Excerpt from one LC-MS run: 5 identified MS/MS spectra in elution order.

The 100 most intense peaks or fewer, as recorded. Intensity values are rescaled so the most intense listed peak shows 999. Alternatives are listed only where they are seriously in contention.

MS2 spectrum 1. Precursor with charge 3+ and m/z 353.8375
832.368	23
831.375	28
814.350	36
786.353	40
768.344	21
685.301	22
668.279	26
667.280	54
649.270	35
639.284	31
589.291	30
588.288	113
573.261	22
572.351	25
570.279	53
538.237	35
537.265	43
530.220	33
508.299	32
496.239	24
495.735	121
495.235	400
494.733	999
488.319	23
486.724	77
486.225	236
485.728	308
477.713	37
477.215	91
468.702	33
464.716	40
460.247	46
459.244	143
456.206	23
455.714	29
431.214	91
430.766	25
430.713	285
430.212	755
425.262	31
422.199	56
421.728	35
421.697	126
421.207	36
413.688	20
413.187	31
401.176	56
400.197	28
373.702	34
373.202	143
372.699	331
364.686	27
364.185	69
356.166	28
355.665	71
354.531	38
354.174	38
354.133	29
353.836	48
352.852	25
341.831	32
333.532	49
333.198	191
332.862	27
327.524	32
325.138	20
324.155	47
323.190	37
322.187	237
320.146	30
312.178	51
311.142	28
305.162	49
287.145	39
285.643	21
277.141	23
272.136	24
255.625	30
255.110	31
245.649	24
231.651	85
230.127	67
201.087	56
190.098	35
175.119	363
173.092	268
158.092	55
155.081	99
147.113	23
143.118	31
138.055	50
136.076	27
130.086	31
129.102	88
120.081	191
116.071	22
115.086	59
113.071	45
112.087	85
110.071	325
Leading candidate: AEDREHFR
Probability correct: 0.99
Mods: none; Theoretical neutral mass: 1058.4894 Da
Fragment matches:
175.119	y1
322.187	y2
459.244	y3
230.127	y3++
588.288	y4
372.699	y5++
430.212	y6++
287.145	y6+++
494.733	y7++
201.087	b2
158.092	y1-NH3
305.162	y2-NH3
570.279	y4-H2O
285.643	y4-H2O++
364.185	y5-NH3++
421.207	y6-H2O++
421.697	y6-NH3++
485.728	y7-H2O++
173.092	a2
353.836	prec+++
272.136	internal-DR
401.176	internal-EDR
530.220	internal-EDRE
538.237	internal-DREH
110.071	imm(H)
112.087	imm(R-NH3)
120.081	imm(F)
323.190	y2 isotope
364.686	y5-NH3++ isotope
373.202	y5++ isotope
373.702	y5++ 2nd isotope
422.199	y6-NH3++ isotope
430.713	y6++ isotope
431.214	y6++ 2nd isotope
460.247	y3 isotope
486.225	y7-H2O++ isotope
486.724	y7-H2O++ 2nd isotope
495.235	y7++ isotope
495.735	y7++ 2nd isotope
496.239	y7++ 3rd isotope
589.291	y4 isotope

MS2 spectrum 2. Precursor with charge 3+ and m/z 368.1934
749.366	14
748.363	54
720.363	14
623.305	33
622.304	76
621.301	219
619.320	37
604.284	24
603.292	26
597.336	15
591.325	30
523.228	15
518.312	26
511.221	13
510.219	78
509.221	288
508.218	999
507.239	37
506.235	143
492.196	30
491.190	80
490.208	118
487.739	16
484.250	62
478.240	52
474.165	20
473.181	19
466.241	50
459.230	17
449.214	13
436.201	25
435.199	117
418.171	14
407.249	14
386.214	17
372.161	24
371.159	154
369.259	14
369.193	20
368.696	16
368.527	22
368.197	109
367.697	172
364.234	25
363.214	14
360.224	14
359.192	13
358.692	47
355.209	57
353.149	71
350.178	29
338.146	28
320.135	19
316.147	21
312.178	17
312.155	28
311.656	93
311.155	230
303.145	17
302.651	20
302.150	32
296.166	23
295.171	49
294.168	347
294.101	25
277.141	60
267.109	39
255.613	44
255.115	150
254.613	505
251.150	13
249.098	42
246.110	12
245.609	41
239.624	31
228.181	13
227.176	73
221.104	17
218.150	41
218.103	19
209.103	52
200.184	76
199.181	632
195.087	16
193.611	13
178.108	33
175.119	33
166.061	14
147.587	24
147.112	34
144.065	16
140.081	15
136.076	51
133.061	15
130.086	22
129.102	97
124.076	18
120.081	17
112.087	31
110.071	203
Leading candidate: YRDALEHAK
Probability correct: 0.99
Mods: none; Theoretical neutral mass: 1101.5567 Da
Fragment matches:
147.112	y1
218.150	y2
355.209	y3
178.108	y3++
484.250	y4
597.336	y5
435.199	b3
218.103	b3++
506.235	b4
619.320	b5
748.363	b6
129.102	y1-H2O
130.086	y1-NH3
466.241	y4-H2O
303.145	b2-NH3
418.171	b3-NH3
478.240	a4
591.325	a5
720.363	a6
110.071	imm(H)
112.087	imm(R-NH3)
136.076	imm(Y)
436.201	b3 isotope
507.239	b4 isotope
749.366	b6 isotope

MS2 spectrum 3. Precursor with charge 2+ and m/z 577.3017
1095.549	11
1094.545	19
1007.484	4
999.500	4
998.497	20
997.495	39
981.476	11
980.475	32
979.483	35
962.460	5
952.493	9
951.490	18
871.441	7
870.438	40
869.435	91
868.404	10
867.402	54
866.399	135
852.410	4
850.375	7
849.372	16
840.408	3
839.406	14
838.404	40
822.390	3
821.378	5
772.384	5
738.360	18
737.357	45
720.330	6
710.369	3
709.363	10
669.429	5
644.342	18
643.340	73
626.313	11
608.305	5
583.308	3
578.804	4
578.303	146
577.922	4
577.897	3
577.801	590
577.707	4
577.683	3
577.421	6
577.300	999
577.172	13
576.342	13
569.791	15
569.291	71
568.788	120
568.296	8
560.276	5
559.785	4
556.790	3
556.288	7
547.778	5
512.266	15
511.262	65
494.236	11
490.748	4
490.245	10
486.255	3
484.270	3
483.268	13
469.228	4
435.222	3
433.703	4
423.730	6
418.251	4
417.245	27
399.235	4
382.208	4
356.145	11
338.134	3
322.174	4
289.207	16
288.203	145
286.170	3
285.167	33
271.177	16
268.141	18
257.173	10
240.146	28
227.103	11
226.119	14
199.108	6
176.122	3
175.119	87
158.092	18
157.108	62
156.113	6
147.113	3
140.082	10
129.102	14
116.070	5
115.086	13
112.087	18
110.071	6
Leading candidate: RQPEPEELR
Probability correct: 0.99
Mods: none; Theoretical neutral mass: 1152.5887 Da
Fragment matches:
175.119	y1
288.203	y2
417.245	y3
643.340	y5
322.174	y5++
772.384	y6
869.435	y7
435.222	y7++
997.495	y8
285.167	b2
511.262	b4
737.357	b6
866.399	b7
433.703	b7++
979.483	b8
490.245	b8++
157.108	y1-H2O
158.092	y1-NH3
271.177	y2-NH3
399.235	y3-H2O
626.313	y5-NH3
852.410	y7-NH3
268.141	b2-NH3
494.236	b4-NH3
720.330	b6-NH3
849.372	b7-NH3
962.460	b8-NH3
257.173	a2
483.268	a4
709.363	a6
838.404	a7
951.490	a8
568.296	prec-H2O++
568.788	prec-NH3++
577.300	prec++
199.108	internal-PE-CO
226.119	internal-QP
227.103	internal-PE
338.134	internal-EPE-H2O
356.145	internal-EPE
469.228	internal-PEEL
112.087	imm(R-NH3)
176.122	y1 isotope
286.170	b2 isotope
289.207	y2 isotope
418.251	y3 isotope
484.270	a4 isotope
490.748	b8++ isotope
512.266	b4 isotope
569.291	prec-NH3++ isotope
569.791	prec-NH3++ 2nd isotope
644.342	y5 isotope
710.369	a6 isotope
738.360	b6 isotope
839.406	a7 isotope
840.408	a7 2nd isotope
850.375	b7-NH3 isotope
867.402	b7 isotope
868.404	b7 2nd isotope
870.438	y7 isotope
871.441	y7 2nd isotope
952.493	a8 isotope
998.497	y8 isotope
999.500	y8 2nd isotope

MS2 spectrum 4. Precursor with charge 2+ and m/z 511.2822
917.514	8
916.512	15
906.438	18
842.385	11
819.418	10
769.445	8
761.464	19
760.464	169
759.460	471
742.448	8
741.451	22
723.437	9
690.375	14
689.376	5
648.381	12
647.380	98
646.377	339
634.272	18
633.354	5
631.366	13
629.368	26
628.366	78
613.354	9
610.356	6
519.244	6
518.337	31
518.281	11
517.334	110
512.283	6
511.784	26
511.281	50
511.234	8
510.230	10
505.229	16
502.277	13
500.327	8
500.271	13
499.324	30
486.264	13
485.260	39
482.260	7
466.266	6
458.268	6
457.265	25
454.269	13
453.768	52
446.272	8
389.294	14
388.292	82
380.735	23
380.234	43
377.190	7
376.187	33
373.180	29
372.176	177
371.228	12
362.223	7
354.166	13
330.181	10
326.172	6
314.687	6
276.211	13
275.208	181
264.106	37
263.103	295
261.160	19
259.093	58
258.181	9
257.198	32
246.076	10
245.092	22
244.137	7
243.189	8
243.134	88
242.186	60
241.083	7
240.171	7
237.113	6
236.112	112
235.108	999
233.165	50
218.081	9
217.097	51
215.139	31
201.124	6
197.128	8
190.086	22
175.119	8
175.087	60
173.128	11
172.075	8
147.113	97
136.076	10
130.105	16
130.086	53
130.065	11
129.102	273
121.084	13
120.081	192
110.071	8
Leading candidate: DFLEEIKK
Probability correct: 0.99
Mods: none; Theoretical neutral mass: 1020.5492 Da
Fragment matches:
147.113	y1
275.208	y2
388.292	y3
517.334	y4
646.377	y5
759.460	y6
380.234	y6++
453.768	y7++
263.103	b2
376.187	b3
505.229	b4
634.272	b5
129.102	y1-H2O
130.086	y1-NH3
257.198	y2-H2O
258.181	y2-NH3
499.324	y4-H2O
628.366	y5-H2O
314.687	y5-H2O++
741.451	y6-H2O
371.228	y6-H2O++
245.092	b2-H2O
235.108	a2
502.277	prec-H2O++
511.281	prec++
215.139	internal-LE-CO
233.165	internal-FL-CO
241.083	internal-EE-H2O
242.186	internal-IK
243.134	internal-LE
259.093	internal-EE
261.160	internal-FL
354.166	internal-LEE-H2O
372.176	internal-LEE
485.260	internal-LEEI
500.271	internal-EEIK
519.244	internal-FLEE
120.081	imm(F)
121.084	imm(F) isotope
130.105	y1-H2O isotope
236.112	a2 isotope
237.113	a2 2nd isotope
243.189	internal-IK isotope
244.137	internal-LE isotope
264.106	b2 isotope
276.211	y2 isotope
373.180	internal-LEE isotope
377.190	b3 isotope
380.735	y6++ isotope
389.294	y3 isotope
454.269	y7++ isotope
486.264	internal-LEEI isotope
500.327	y4-H2O isotope
511.784	prec++ isotope
512.283	prec++ 2nd isotope
518.337	y4 isotope
629.368	y5-H2O isotope
647.380	y5 isotope
648.381	y5 2nd isotope
742.448	y6-H2O isotope
760.464	y6 isotope
761.464	y6 2nd isotope

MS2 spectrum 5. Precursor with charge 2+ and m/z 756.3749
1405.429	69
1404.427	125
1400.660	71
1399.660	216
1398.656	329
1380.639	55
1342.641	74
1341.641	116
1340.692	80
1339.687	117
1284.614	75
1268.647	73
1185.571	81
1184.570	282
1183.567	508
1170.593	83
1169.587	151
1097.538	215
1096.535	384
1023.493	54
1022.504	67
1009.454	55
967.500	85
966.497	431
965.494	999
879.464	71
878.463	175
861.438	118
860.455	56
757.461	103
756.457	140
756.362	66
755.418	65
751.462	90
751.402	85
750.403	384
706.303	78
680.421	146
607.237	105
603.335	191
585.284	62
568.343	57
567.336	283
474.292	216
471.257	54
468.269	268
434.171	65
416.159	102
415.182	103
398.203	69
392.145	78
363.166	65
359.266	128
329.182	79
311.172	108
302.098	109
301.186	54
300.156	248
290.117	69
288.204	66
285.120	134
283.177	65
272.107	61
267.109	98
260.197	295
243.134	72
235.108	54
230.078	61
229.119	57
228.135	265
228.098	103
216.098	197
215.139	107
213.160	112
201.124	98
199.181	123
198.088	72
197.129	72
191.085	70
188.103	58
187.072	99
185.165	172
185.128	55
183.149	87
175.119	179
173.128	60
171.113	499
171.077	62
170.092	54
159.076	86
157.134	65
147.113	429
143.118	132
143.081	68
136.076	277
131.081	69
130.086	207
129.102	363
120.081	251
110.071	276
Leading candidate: IGGTSMSQFEDVLK
Probability correct: 0.99
Mods: none; Theoretical neutral mass: 1510.7337 Da
Fragment matches:
147.113	y1
260.197	y2
359.266	y3
474.292	y4
603.335	y5
750.403	y6
878.463	y7
965.494	y8
1096.535	y9
1183.567	y10
1284.614	y11
1341.641	y12
1398.656	y13
171.113	b2
228.135	b3
329.182	b4
129.102	y1-H2O
130.086	y1-NH3
860.455	y7-H2O
861.438	y7-NH3
1380.639	y13-H2O
311.172	b4-H2O
398.203	b5-H2O
143.118	a2
301.186	a4
131.081	internal-GT-CO
159.076	internal-GT
185.165	internal-VL-CO
188.103	internal-SQ-CO
198.088	internal-SQ-H2O
213.160	internal-VL
216.098	internal-SQ
363.166	internal-SQF
392.145	internal-FED
434.171	internal-SMSQ
120.081	imm(F)
751.402	y6 isotope
879.464	y7 isotope
966.497	y8 isotope
967.500	y8 2nd isotope
1097.538	y9 isotope
1184.570	y10 isotope
1185.571	y10 2nd isotope
1342.641	y12 isotope
1399.660	y13 isotope
1400.660	y13 2nd isotope
Likely also present: LGELNGELVAVGSDHEEALALK/3 at m/z 755.40, with b3 300.156, y11 1169.587, y12 1268.647, y13 1339.687

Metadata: Protease used: trypsin. Spectra were acquired by HCD fragmentation; the instrument was Orbitrap Exploris 480.